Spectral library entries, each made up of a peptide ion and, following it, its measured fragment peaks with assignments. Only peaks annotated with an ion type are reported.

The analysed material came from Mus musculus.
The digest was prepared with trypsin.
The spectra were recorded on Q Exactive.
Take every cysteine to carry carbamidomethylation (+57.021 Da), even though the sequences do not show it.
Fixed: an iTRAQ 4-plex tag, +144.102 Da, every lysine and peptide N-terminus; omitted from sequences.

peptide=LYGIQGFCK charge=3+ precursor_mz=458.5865
x=101.071 y=15 [imm(Q)]
x=120.081 y=75 [imm(F)]
x=133.043 y=10 [imm(C(cam))]
x=136.076 y=22 [imm(Y)]
x=143.118 y=5 [int(GI-CO)]
x=145.108 y=45 [tag ion]
x=171.112 y=3 [int(GI)]
x=226.127 y=5 [y2++]
x=230.198 y=12 [a1]
x=258.193 y=27 [b1]
x=291.215 y=75 [y1]
x=421.257 y=10 [b2]
x=433.235 y=3 [y2-H2O]
x=434.217 y=8 [y2-NH3]
x=440.226 y=4 [y6-NH3++]
x=451.245 y=94 [y2]
x=478.278 y=100 [b3]
x=563.367 y=25 [a4]
x=591.363 y=30 [b4]
x=598.314 y=17 [y3]
x=655.336 y=33 [y4]
x=719.423 y=6 [b5]
x=759.415 y=3 [b6-NH3]
x=766.367 y=12 [y5-NH3]
x=776.443 y=6 [b6]
Probability correct: 99%

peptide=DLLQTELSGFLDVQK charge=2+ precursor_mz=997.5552
x=101.071 y=8 [imm(Q)]
x=120.081 y=56 [imm(F)]
x=145.108 y=37 [tag ion]
x=260.136 y=23 [b1]
x=291.214 y=100 [y1]
x=345.225 y=12 [a2]
x=373.220 y=30 [b2]
x=401.263 y=18 [y2-H2O]
x=402.246 y=48 [y2-NH3]
x=419.273 y=30 [y2]
x=458.309 y=9 [a3]
x=486.303 y=19 [b3]
x=518.341 y=17 [y3]
x=614.363 y=12 [b4]
x=697.400 y=9 [b5-H2O]
x=950.542 y=7 [y7]
Probability correct: 99%

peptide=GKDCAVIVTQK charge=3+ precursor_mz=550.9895
x=145.109 y=13 [tag ion]
x=185.165 y=9 [int(VI-CO)]
x=201.123 y=2 [int(VT)]
x=202.130 y=1 [b1]
x=213.160 y=5 [int(VI)]
x=230.114 y=3 [int(TQ)]
x=232.075 y=2 [int(CA)]
x=260.664 y=2 [y3++]
x=291.215 y=55 [y1]
x=295.181 y=59 [b3++]
x=301.196 y=1 [y4-H2O++]
x=331.143 y=4 [int(CAV)]
x=375.196 y=47 [b4++]
x=401.264 y=10 [y2-H2O]
x=402.246 y=23 [y2-NH3]
x=410.715 y=100 [b5++]
x=419.273 y=18 [y2]
x=460.249 y=81 [b6++]
x=474.331 y=3 [b2]
x=502.312 y=5 [y3-H2O]
x=516.791 y=17 [b7++]
x=520.321 y=74 [y3]
x=566.327 y=2 [b8++]
x=589.356 y=15 [b3]
x=601.385 y=3 [y4-H2O]
x=619.390 y=49 [y4]
x=714.463 y=2 [y5-H2O]
x=721.391 y=3 [a4]
x=732.474 y=24 [y5]
x=749.385 y=7 [b4]
x=792.429 y=10 [a5]
x=820.424 y=34 [b5]
x=831.543 y=5 [y6]
x=891.500 y=8 [a6]
x=919.492 y=29 [b6]
x=1032.575 y=7 [b7]
x=1062.609 y=3 [y8]
Probability correct: 99%

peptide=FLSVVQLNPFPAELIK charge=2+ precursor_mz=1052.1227
x=101.071 y=4 [imm(Q)]
x=120.081 y=12 [imm(F)]
x=141.102 y=5 [int(PA-CO)]
x=145.109 y=32 [tag ion]
x=169.097 y=17 [int(PA)]
x=201.123 y=3 [int(LS)]
x=212.103 y=6 [int(NP)]
x=217.134 y=14 [int(PF-CO)]
x=225.123 y=3 [int(EL-H2O)]
x=228.134 y=16 [int(VQ)]
x=242.150 y=5 [int(QL)]
x=243.133 y=3 [int(EL)]
x=245.128 y=11 [int(PF)]
x=264.183 y=12 [a1]
x=291.215 y=65 [y1]
x=292.177 y=40 [b1]
x=298.139 y=40 [int(PAE)]
x=325.187 y=4 [int(LNP)]
x=342.181 y=3 [int(PFP)]
x=356.192 y=5 [int(QLN)]
x=359.171 y=7 [int(NPF)]
x=377.267 y=4 [a2]
x=404.299 y=43 [y2]
x=405.261 y=31 [b2]
x=411.224 y=31 [int(PAEL)]
x=413.218 y=5 [int(PFPA)]
x=464.299 y=13 [a3]
x=474.283 y=100 [b3-H2O]
x=492.294 y=79 [b3]
x=517.383 y=30 [y3]
x=524.308 y=7 [int(PAELI)]
x=542.262 y=8 [int(PFPAE)]
x=563.367 y=20 [a4]
x=573.352 y=89 [b4-H2O]
x=591.362 y=48 [b4]
x=628.414 y=7 [y4-H2O]
x=646.426 y=15 [y4]
x=655.345 y=12 [int(PFPAEL)]
x=662.436 y=4 [a5]
x=690.431 y=39 [b5]
x=717.464 y=4 [y5]
x=790.495 y=4 [a6]
x=796.505 y=4 [y6-H2O]
x=814.516 y=80 [y6]
x=818.489 y=31 [b6]
x=931.574 y=8 [b7]
x=961.586 y=7 [y7]
x=1045.614 y=6 [b8]
x=1058.638 y=33 [y8]
x=1172.675 y=7 [y9]
Probability correct: 99%